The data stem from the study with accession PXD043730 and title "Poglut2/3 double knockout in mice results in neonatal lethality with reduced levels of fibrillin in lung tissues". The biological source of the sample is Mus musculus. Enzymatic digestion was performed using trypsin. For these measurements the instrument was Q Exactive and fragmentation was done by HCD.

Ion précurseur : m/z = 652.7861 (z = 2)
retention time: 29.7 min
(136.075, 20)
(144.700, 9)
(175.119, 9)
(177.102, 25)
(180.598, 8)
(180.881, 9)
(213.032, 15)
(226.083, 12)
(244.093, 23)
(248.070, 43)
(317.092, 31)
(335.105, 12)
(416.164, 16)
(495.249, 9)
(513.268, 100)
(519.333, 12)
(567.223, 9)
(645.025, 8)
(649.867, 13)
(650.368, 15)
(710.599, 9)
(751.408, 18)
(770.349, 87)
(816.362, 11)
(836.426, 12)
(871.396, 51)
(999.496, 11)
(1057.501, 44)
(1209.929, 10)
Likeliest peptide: SC[Carbamidomethyl]SVTPC[Carbamidomethyl]PPN[Deamidated]GK
Est. probability: 75%
Observed mass: 1303.558 Da
What each peak is:
y5 513.268
y7 770.349
y8 871.396
y10 1057.501
b2 248.070
b3-18 317.092
b4-18 416.164
b3 335.105
int(PC[Carbamidomethyl]PPN[Deamidated]) 567.223